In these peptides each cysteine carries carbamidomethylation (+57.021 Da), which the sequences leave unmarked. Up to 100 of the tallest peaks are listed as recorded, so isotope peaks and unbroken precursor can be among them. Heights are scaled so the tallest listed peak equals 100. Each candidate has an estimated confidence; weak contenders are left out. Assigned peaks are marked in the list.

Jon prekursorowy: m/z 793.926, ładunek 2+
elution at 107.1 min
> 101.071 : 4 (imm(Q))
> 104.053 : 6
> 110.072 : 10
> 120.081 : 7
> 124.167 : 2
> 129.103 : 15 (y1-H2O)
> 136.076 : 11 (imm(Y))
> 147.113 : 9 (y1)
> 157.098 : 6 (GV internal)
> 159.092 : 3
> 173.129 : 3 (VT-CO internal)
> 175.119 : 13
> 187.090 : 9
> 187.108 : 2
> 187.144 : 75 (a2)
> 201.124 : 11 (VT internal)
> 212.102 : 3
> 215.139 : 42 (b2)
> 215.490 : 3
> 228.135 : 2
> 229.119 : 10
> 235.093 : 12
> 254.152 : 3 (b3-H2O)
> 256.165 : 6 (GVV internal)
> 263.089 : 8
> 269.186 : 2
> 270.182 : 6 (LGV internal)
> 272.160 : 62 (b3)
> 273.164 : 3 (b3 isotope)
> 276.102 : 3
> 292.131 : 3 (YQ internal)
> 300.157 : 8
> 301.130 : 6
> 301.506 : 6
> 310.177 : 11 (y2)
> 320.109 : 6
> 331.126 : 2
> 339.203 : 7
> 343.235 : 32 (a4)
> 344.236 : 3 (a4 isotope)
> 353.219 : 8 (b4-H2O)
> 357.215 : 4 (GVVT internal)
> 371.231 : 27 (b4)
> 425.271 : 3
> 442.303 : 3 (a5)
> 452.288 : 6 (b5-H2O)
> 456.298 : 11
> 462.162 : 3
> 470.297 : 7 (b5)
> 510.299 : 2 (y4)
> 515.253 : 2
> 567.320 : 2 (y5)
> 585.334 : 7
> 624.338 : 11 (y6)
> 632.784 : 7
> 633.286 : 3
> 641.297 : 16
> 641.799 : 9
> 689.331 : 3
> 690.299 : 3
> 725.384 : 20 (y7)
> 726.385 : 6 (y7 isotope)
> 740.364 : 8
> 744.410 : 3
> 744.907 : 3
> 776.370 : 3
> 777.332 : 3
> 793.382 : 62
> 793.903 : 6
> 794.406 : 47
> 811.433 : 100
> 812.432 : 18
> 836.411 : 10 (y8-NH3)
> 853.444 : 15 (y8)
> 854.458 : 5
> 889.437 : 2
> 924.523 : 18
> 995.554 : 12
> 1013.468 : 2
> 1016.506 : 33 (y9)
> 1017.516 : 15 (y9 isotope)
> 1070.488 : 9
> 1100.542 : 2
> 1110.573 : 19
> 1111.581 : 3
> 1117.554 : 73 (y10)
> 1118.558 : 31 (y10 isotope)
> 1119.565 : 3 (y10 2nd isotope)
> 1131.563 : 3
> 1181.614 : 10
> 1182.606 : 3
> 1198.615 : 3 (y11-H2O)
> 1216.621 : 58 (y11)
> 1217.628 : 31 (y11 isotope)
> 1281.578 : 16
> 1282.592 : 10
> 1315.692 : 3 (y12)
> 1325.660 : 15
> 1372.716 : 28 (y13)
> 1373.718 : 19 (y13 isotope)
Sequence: TLGVVTYQTGGSIYK (99%)
Monoisotopic mass: 1585.8352 Da | Share of listed intensity explained: 55% | Cleavages seen: 12 of 14 | Source protein: SEC24 homolog C, COPII coat complex component (SEC24C, A0A3Q2UGR5) | Protein positions: 756-770 | Species: Gallus gallus | Precursor neutral mass: 1585.837 Da | Order not fixed by the main ion series: T1-L2, S12-I13

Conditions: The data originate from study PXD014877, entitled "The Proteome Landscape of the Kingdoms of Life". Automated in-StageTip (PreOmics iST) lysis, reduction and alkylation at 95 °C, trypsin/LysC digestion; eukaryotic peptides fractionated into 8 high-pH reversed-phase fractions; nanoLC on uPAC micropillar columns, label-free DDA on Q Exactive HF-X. The peptides come from proteins digested with trypsin. Peptides were fragmented with HCD.